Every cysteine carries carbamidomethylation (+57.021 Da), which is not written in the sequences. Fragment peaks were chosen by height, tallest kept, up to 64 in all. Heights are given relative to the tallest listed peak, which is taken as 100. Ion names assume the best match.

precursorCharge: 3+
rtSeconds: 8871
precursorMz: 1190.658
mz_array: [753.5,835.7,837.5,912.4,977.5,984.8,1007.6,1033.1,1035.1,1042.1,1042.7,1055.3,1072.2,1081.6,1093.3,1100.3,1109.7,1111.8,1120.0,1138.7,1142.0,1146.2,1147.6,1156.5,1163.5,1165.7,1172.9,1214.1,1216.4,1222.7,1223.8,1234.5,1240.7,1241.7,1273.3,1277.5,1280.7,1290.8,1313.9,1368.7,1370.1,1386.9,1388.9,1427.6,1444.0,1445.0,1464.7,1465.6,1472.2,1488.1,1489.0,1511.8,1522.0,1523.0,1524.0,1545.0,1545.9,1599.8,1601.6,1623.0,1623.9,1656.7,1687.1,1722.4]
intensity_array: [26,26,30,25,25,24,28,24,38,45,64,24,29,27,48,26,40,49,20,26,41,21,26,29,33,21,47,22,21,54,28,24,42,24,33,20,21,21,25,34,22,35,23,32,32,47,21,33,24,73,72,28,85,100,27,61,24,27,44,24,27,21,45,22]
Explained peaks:
y(11): 1111.8
y(12): 1240.7
y(15): 1522.0
y(16): 1623.0
y(18)^2+: 912.4
y(20)^2+: 1042.1
y(23)^2+: 1222.7
y(24)^2+: 1273.3
b(13): 1386.9
b(14): 1488.1
b(22)^2+: 1165.7
y(19)-18^2+: 984.8
b(10)-18: 1007.6
y(12) M+1: 1241.7
b(14) M+1: 1489.0
y(15) M+1: 1523.0
y(16) M+1: 1623.9
Proposed peptide: AKGLLSIIDNTFLTPYLSTPLAEGADIVLHSATK
Assignment confidence: highly likely
Modifications: none
Elemental formula: C163H265N39O50
Monoisotopic mass: 3568.9393 Da
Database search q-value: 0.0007
Taxon: Staphylococcus aureus
Observed mass: 3568.952 Da
Order not fixed by the main ion series: A1-N10, F12-L13, P15-Y16, L17-S18, P20-A22, G24-K34

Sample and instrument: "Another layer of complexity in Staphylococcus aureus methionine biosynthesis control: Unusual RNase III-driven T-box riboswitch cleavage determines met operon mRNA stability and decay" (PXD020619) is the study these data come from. Sample species: Staphylococcus aureus subsp. aureus str. Newman. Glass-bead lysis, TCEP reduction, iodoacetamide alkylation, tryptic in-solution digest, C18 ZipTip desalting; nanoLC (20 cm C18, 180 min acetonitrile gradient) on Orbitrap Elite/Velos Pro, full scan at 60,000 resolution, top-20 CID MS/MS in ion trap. Cleaved with trypsin. Fragmentation: CID. Expect fragment mass errors of up to 0.5 m/z.